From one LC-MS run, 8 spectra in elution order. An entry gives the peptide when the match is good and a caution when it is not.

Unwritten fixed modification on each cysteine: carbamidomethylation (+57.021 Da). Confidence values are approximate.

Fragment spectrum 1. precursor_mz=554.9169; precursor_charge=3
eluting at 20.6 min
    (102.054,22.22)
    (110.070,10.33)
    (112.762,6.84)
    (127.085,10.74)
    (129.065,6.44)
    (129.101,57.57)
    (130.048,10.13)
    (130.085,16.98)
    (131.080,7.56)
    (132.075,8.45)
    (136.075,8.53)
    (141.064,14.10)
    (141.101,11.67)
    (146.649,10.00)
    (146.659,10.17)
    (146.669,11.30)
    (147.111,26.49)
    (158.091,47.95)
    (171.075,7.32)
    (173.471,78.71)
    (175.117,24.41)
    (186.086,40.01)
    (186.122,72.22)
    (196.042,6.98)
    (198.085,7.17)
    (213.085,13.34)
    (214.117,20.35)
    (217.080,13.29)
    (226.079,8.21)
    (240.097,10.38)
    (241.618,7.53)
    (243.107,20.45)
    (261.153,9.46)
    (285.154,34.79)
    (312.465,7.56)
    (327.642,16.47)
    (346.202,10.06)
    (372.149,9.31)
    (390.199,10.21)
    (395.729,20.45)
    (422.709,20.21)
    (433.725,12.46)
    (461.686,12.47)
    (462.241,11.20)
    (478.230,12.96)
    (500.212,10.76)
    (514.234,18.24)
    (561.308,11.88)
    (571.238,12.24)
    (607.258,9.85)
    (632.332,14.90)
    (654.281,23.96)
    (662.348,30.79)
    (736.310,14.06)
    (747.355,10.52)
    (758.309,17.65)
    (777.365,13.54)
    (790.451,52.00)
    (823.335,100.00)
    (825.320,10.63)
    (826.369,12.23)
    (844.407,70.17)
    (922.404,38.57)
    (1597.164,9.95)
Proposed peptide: NQEQATM[+15.9949]PDNTAAQK
ID confidence: very high
Molecular formula: C65H107N21O28S
Bonds covered: 9 of 14
Protein's organism: Labeo rohita
Fragment assignments:
    (102.054,22.22) immonium E
    (110.070,10.33) unknown
    (112.762,6.84) unknown
    (127.085,10.74) unknown
    (129.065,6.44) unknown
    (129.101,57.57) y(1)-H2O
    (130.048,10.13) unknown
    (130.085,16.98) y(1)-NH3
    (131.080,7.56) unknown
    (132.075,8.45) unknown
    (136.075,8.53) unknown
    (141.064,14.10) unknown
    (141.101,11.67) unknown
    (146.649,10.00) unknown
    (146.659,10.17) unknown
    (146.669,11.30) unknown
    (147.111,26.49) y(1)
    (158.091,47.95) unknown
    (171.075,7.32) unknown
    (173.471,78.71) unknown
    (175.117,24.41) unknown
    (186.086,40.01) unknown
    (186.122,72.22) unknown
    (196.042,6.98) unknown
    (198.085,7.17) unknown
    (213.085,13.34) unknown
    (214.117,20.35) unknown
    (217.080,13.29) unknown
    (226.079,8.21) b(2)-NH3
    (240.097,10.38) unknown
    (241.618,7.53) unknown
    (243.107,20.45) b(2)
    (261.153,9.46) unknown
    (285.154,34.79) unknown
    (312.465,7.56) unknown
    (327.642,16.47) unknown
    (346.202,10.06) y(3)
    (372.149,9.31) b(3)
    (390.199,10.21) unknown
    (395.729,20.45) unknown
    (422.709,20.21) y(8) 2+
    (433.725,12.46) unknown
    (461.686,12.47) unknown
    (462.241,11.20) unknown
    (478.230,12.96) unknown
    (500.212,10.76) b(4)
    (514.234,18.24) unknown
    (561.308,11.88) unknown
    (571.238,12.24) b(5)
    (607.258,9.85) unknown
    (632.332,14.90) y(6)
    (654.281,23.96) b(6)-H2O
    (662.348,30.79) unknown
    (736.310,14.06) unknown
    (747.355,10.52) y(7)
    (758.309,17.65) unknown
    (777.365,13.54) unknown
    (790.451,52.00) unknown
    (823.335,100.00) unknown
    (825.320,10.63) unknown
    (826.369,12.23) unknown
    (844.407,70.17) y(8)
    (922.404,38.57) unknown
    (1597.164,9.95) unknown

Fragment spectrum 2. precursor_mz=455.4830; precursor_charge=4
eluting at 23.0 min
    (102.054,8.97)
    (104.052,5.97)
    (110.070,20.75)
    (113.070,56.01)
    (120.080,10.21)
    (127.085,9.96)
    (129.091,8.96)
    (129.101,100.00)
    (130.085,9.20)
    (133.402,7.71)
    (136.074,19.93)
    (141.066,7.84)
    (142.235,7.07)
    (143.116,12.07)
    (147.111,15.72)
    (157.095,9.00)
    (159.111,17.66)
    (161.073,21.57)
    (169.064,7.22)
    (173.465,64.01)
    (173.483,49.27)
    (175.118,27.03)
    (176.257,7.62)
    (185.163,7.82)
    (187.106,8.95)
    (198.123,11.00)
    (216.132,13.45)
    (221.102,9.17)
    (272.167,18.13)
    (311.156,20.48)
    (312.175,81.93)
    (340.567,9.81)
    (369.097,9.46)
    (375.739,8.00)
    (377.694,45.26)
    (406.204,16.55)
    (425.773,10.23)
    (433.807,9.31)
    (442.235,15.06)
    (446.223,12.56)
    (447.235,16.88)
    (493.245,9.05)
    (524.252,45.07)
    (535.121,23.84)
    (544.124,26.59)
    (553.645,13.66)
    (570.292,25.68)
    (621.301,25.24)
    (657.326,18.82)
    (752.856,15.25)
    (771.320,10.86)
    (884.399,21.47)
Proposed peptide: VSKPGERDDTLPPDHR
ID confidence: high
Molecular formula: C76H123N25O27
Bonds covered: 6 of 15
Protein's organism: Labeo rohita
Fragment assignments:
    (102.054,8.97) immonium E
    (104.052,5.97) unknown
    (110.070,20.75) immonium H
    (113.070,56.01) unknown
    (120.080,10.21) unknown
    (127.085,9.96) unknown
    (129.091,8.96) unknown
    (129.101,100.00) unknown
    (130.085,9.20) unknown
    (133.402,7.71) unknown
    (136.074,19.93) unknown
    (141.066,7.84) unknown
    (142.235,7.07) unknown
    (143.116,12.07) unknown
    (147.111,15.72) unknown
    (157.095,9.00) unknown
    (159.111,17.66) a(2)
    (161.073,21.57) unknown
    (169.064,7.22) unknown
    (173.465,64.01) unknown
    (173.483,49.27) unknown
    (175.118,27.03) y(1)
    (176.257,7.62) unknown
    (185.163,7.82) unknown
    (187.106,8.95) b(2)
    (198.123,11.00) unknown
    (216.132,13.45) unknown
    (221.102,9.17) unknown
    (272.167,18.13) unknown
    (311.156,20.48) y(5) 2+
    (312.175,81.93) y(2)
    (340.567,9.81) unknown
    (369.097,9.46) unknown
    (375.739,8.00) unknown
    (377.694,45.26) unknown
    (406.204,16.55) unknown
    (425.773,10.23) unknown
    (433.807,9.31) unknown
    (442.235,15.06) unknown
    (446.223,12.56) unknown
    (447.235,16.88) unknown
    (493.245,9.05) unknown
    (524.252,45.07) y(4)
    (535.121,23.84) unknown
    (544.124,26.59) unknown
    (553.645,13.66) unknown
    (570.292,25.68) unknown
    (621.301,25.24) y(5)
    (657.326,18.82) unknown
    (752.856,15.25) y(13) 2+
    (771.320,10.86) unknown
    (884.399,21.47) unknown

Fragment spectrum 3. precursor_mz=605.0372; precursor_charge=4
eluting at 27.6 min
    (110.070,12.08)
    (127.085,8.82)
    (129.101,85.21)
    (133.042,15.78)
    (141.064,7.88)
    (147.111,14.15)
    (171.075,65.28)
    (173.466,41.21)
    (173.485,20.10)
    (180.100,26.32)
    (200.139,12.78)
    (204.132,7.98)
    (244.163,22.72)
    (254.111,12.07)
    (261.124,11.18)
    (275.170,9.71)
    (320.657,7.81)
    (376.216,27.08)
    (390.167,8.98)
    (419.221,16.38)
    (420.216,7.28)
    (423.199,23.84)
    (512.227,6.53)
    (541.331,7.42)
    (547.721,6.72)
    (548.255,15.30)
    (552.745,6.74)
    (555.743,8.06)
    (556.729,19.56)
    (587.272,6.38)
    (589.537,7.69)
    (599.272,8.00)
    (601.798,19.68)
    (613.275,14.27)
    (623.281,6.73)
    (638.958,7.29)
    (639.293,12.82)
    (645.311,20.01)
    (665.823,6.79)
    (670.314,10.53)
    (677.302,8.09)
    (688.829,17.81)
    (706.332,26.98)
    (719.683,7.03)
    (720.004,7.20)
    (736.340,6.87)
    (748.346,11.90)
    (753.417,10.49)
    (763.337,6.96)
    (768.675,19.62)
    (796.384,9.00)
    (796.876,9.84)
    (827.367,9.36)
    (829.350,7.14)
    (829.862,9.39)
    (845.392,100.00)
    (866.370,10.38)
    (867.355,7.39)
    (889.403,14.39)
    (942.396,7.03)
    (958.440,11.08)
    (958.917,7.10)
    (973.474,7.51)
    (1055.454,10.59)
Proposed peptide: LM[+15.9949]ELHGEGGTSSGTAKPAEGDTGAK
ID confidence: very high
Molecular formula: C98H161N29O40S
Bonds covered: 17 of 24
Protein's organism: Labeo rohita
Fragment assignments:
    (110.070,12.08) immonium H
    (127.085,8.82) unknown
    (129.101,85.21) y(1)-H2O
    (133.042,15.78) unknown
    (141.064,7.88) unknown
    (147.111,14.15) y(1)
    (171.075,65.28) unknown
    (173.466,41.21) unknown
    (173.485,20.10) unknown
    (180.100,26.32) y(4)-NH3 2+
    (200.139,12.78) y(2)-H2O
    (204.132,7.98) unknown
    (244.163,22.72) unknown
    (254.111,12.07) unknown
    (261.124,11.18) b(2)
    (275.170,9.71) y(3)
    (320.657,7.81) b(5) 2+
    (376.216,27.08) y(4)
    (390.167,8.98) b(3)
    (419.221,16.38) unknown
    (420.216,7.28) unknown
    (423.199,23.84) y(9) 2+
    (512.227,6.53) b(10)-H2O 2+
    (541.331,7.42) unknown
    (547.721,6.72) unknown
    (548.255,15.30) y(6)
    (552.745,6.74) unknown
    (555.743,8.06) b(11)-H2O 2+
    (556.729,19.56) unknown
    (587.272,6.38) unknown
    (589.537,7.69) unknown
    (599.272,8.00) unknown
    (601.798,19.68) y(13) 2+
    (613.275,14.27) unknown
    (623.281,6.73) unknown
    (638.958,7.29) y(21) 3+
    (639.293,12.82) y(21) 3+ M+1
    (645.311,20.01) y(14) 2+
    (665.823,6.79) unknown
    (670.314,10.53) unknown
    (677.302,8.09) y(7)
    (688.829,17.81) y(15) 2+
    (706.332,26.98) unknown
    (719.683,7.03) unknown
    (720.004,7.20) unknown
    (736.340,6.87) unknown
    (748.346,11.90) y(8)
    (753.417,10.49) unknown
    (763.337,6.96) unknown
    (768.675,19.62) y(24) 3+
    (796.384,9.00) y(18) 2+
    (796.876,9.84) unknown
    (827.367,9.36) unknown
    (829.350,7.14) unknown
    (829.862,9.39) unknown
    (845.392,100.00) y(9)
    (866.370,10.38) unknown
    (867.355,7.39) unknown
    (889.403,14.39) y(20) 2+
    (942.396,7.03) unknown
    (958.440,11.08) unknown
    (958.917,7.10) unknown
    (973.474,7.51) y(10)
    (1055.454,10.59) unknown

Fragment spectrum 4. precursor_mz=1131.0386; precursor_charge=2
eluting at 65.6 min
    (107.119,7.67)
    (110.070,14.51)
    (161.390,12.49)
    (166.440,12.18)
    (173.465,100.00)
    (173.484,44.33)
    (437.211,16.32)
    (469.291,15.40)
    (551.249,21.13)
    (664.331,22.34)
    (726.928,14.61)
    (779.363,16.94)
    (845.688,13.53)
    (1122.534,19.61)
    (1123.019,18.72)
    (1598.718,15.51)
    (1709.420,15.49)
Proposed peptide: LGEHNIDVTEGTEQFISSER
ID confidence: low
Fragment assignments:
    (107.119,7.67) unknown
    (110.070,14.51) immonium H
    (161.390,12.49) unknown
    (166.440,12.18) unknown
    (173.465,100.00) unknown
    (173.484,44.33) unknown
    (437.211,16.32) b(4)
    (469.291,15.40) unknown
    (551.249,21.13) b(5)
    (664.331,22.34) b(6)
    (726.928,14.61) unknown
    (779.363,16.94) b(7)
    (845.688,13.53) unknown
    (1122.534,19.61) precursor-NH3 2+
    (1123.019,18.72) unknown
    (1598.718,15.51) unknown
    (1709.420,15.49) unknown

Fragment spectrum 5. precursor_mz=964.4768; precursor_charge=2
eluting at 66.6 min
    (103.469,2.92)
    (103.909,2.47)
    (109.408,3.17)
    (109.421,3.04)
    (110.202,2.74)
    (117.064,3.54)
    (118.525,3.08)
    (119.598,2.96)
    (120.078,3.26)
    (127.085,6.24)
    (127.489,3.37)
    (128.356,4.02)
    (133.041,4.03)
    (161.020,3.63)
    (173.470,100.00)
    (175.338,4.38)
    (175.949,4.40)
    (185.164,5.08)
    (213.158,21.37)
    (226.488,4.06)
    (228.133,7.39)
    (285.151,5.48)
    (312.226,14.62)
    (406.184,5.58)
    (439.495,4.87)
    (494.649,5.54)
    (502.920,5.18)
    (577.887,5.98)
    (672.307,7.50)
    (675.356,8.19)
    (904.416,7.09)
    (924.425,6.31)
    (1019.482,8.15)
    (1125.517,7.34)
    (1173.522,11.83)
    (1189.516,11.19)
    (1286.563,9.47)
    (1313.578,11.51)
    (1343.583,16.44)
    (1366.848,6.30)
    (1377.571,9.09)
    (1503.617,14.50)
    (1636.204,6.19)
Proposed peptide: VLVICGPGNNGGDGLVCAR
ID confidence: high
Molecular formula: C79H134N26O26S2
Bonds covered: 9 of 18
Protein's organism: Labeo rohita
Fragment assignments:
    (103.469,2.92) unknown
    (103.909,2.47) unknown
    (109.408,3.17) unknown
    (109.421,3.04) unknown
    (110.202,2.74) unknown
    (117.064,3.54) unknown
    (118.525,3.08) unknown
    (119.598,2.96) unknown
    (120.078,3.26) unknown
    (127.085,6.24) unknown
    (127.489,3.37) unknown
    (128.356,4.02) unknown
    (133.041,4.03) immonium C(cam)
    (161.020,3.63) unknown
    (173.470,100.00) unknown
    (175.338,4.38) unknown
    (175.949,4.40) unknown
    (185.164,5.08) a(2)
    (213.158,21.37) b(2)
    (226.488,4.06) unknown
    (228.133,7.39) unknown
    (285.151,5.48) unknown
    (312.226,14.62) b(3)
    (406.184,5.58) y(3)
    (439.495,4.87) unknown
    (494.649,5.54) unknown
    (502.920,5.18) unknown
    (577.887,5.98) unknown
    (672.307,7.50) y(14) 2+
    (675.356,8.19) y(6)
    (904.416,7.09) y(9)
    (924.425,6.31) unknown
    (1019.482,8.15) unknown
    (1125.517,7.34) unknown
    (1173.522,11.83) unknown
    (1189.516,11.19) y(12)
    (1286.563,9.47) y(13)
    (1313.578,11.51) unknown
    (1343.583,16.44) y(14)
    (1366.848,6.30) unknown
    (1377.571,9.09) unknown
    (1503.617,14.50) y(15)
    (1636.204,6.19) unknown

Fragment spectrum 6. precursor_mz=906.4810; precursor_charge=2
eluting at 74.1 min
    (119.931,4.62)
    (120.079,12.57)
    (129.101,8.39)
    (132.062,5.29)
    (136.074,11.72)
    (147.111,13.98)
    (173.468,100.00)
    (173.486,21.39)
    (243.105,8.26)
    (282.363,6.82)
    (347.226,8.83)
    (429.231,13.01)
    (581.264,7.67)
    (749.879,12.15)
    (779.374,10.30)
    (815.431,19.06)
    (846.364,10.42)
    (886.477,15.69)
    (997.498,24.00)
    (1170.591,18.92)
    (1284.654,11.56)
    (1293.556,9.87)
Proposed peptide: ISLDVNHFAPEELTVK
ID confidence: high
Molecular formula: C82H130N20O26
Bonds covered: 8 of 15
Fragment assignments:
    (119.931,4.62) unknown
    (120.079,12.57) immonium F
    (129.101,8.39) y(1)-H2O
    (132.062,5.29) unknown
    (136.074,11.72) unknown
    (147.111,13.98) y(1)
    (173.468,100.00) unknown
    (173.486,21.39) unknown
    (243.105,8.26) unknown
    (282.363,6.82) unknown
    (347.226,8.83) y(3)
    (429.231,13.01) b(4)
    (581.264,7.67) unknown
    (749.879,12.15) y(13) 2+
    (779.374,10.30) unknown
    (815.431,19.06) y(7)
    (846.364,10.42) unknown
    (886.477,15.69) y(8)
    (997.498,24.00) b(9)
    (1170.591,18.92) y(10)
    (1284.654,11.56) y(11)
    (1293.556,9.87) unknown

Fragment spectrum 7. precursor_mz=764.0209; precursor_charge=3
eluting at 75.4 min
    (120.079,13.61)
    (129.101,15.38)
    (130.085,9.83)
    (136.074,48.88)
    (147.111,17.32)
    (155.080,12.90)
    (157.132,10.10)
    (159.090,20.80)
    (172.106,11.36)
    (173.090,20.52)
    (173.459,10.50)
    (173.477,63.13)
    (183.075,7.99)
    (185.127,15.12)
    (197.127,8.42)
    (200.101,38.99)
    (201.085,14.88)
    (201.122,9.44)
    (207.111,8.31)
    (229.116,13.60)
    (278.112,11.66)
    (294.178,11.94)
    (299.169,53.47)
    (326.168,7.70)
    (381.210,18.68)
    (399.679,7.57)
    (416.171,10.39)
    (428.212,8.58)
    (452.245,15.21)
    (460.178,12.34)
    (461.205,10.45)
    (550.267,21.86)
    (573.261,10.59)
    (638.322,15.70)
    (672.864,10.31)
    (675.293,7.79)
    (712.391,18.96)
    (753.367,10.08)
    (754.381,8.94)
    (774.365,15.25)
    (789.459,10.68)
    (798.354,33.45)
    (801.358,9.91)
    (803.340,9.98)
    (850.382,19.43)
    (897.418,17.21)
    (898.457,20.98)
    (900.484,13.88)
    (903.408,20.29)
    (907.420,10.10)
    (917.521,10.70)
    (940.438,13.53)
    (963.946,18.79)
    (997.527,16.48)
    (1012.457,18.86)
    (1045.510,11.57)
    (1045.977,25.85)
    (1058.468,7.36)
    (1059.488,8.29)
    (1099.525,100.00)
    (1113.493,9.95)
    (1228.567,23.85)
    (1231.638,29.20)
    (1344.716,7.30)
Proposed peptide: EAYNLVRDDTTDVCWASFK
ID confidence: very high
Molecular formula: C100H148N26O34S
Bonds covered: 11 of 18
Protein's organism: Labeo rohita
Fragment assignments:
    (120.079,13.61) immonium F
    (129.101,15.38) y(1)-H2O
    (130.085,9.83) y(1)-NH3
    (136.074,48.88) immonium Y
    (147.111,17.32) y(1)
    (155.080,12.90) unknown
    (157.132,10.10) unknown
    (159.090,20.80) immonium W
    (172.106,11.36) unknown
    (173.090,20.52) a(2)
    (173.459,10.50) unknown
    (173.477,63.13) unknown
    (183.075,7.99) b(2)-H2O
    (185.127,15.12) unknown
    (197.127,8.42) unknown
    (200.101,38.99) unknown
    (201.085,14.88) b(2)
    (201.122,9.44) unknown
    (207.111,8.31) unknown
    (229.116,13.60) unknown
    (278.112,11.66) unknown
    (294.178,11.94) y(2)
    (299.169,53.47) unknown
    (326.168,7.70) unknown
    (381.210,18.68) y(3)
    (399.679,7.57) y(6) 2+
    (416.171,10.39) unknown
    (428.212,8.58) unknown
    (452.245,15.21) y(4)
    (460.178,12.34) b(4)-H2O
    (461.205,10.45) unknown
    (550.267,21.86) unknown
    (573.261,10.59) b(5)-H2O
    (638.322,15.70) y(5)
    (672.864,10.31) unknown
    (675.293,7.79) unknown
    (712.391,18.96) unknown
    (753.367,10.08) unknown
    (754.381,8.94) unknown
    (774.365,15.25) unknown
    (789.459,10.68) unknown
    (798.354,33.45) y(6)
    (801.358,9.91) unknown
    (803.340,9.98) unknown
    (850.382,19.43) y(14) 2+
    (897.418,17.21) y(7)
    (898.457,20.98) unknown
    (900.484,13.88) unknown
    (903.408,20.29) unknown
    (907.420,10.10) unknown
    (917.521,10.70) unknown
    (940.438,13.53) unknown
    (963.946,18.79) y(16) 2+
    (997.527,16.48) unknown
    (1012.457,18.86) unknown
    (1045.510,11.57) unknown
    (1045.977,25.85) unknown
    (1058.468,7.36) b(9)-H2O
    (1059.488,8.29) unknown
    (1099.525,100.00) unknown
    (1113.493,9.95) y(9)
    (1228.567,23.85) unknown
    (1231.638,29.20) unknown
    (1344.716,7.30) unknown

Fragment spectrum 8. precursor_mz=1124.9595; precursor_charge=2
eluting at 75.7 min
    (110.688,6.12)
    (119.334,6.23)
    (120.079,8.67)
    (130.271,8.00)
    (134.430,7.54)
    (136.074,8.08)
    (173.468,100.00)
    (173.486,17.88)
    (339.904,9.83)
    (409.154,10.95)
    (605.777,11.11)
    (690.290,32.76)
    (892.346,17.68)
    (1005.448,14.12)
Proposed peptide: GYFDEEM[+15.9949]NEILSDPDDDTK
ID confidence: low
Fragment assignments:
    (110.688,6.12) unknown
    (119.334,6.23) unknown
    (120.079,8.67) immonium F
    (130.271,8.00) unknown
    (134.430,7.54) unknown
    (136.074,8.08) immonium Y
    (173.468,100.00) unknown
    (173.486,17.88) unknown
    (339.904,9.83) unknown
    (409.154,10.95) unknown
    (605.777,11.11) unknown
    (690.290,32.76) y(6)
    (892.346,17.68) y(8)
    (1005.448,14.12) y(9)

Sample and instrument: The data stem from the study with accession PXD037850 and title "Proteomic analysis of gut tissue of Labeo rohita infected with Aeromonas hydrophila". The sample under study is from Labeo rohita. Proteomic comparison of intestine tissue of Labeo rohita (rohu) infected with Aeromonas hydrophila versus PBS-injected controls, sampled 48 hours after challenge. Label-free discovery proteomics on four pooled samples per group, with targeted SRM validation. Proteins were digested with trypsin. Instrument: Orbitrap Fusion, HCD.